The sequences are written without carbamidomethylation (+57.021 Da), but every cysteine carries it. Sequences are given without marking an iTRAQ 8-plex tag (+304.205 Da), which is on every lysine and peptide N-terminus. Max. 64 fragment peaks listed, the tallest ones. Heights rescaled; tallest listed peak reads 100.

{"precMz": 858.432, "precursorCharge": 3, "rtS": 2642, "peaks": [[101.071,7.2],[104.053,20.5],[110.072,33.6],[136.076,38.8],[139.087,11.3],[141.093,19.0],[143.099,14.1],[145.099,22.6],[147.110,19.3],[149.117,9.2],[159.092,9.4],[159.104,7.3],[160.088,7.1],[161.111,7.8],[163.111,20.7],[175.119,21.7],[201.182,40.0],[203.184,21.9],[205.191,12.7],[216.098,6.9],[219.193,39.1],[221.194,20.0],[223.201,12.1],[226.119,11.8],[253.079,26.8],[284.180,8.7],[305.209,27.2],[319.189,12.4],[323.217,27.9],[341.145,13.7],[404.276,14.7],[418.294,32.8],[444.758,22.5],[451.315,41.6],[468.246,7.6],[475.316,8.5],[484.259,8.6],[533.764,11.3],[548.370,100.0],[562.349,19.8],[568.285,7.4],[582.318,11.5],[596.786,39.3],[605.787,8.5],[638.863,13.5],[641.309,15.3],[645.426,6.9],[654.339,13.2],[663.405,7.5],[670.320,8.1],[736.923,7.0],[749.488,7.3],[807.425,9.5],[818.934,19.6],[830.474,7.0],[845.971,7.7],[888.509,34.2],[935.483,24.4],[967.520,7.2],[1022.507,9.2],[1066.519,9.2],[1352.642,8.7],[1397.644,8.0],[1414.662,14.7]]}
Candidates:
1. IMEEQMSGAAMAMPQDPK, 99%
Mods: only the fixed ones; Intensity explained: 30%; Bonds covered: 9 of 17; Protein: ER membrane protein complex subunit 3 (C7M84_010640, A0A3R7PM65); Protein positions: 195-212; Protein's organism: Penaeus vannamei; Observed mass: 2572.274 Da; Residues whose order the peaks leave open: M2-E4, S7-A10, M11-M13, P14-Q15
Ion assignments: 451.315 y1, 548.370 y2, 663.405 y3, 888.509 y5, 444.758 y5++, 418.294 b1, 807.425 b4, 935.483 b5, 1066.519 b6, 1352.642 b10, 216.098 internal-SGA, 341.145 internal-PQD, 101.071 Q immonium, 104.053 M immonium

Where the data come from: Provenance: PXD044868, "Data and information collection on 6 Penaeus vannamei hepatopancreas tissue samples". The biological source of the sample is Penaeus vannamei. Conditions of this sample: material: hepatopancreas; treatment: white spot syndrome virus infection; time: 12 h post infection. Enzyme used for proteolysis: trypsin. Run on Q Exactive HF.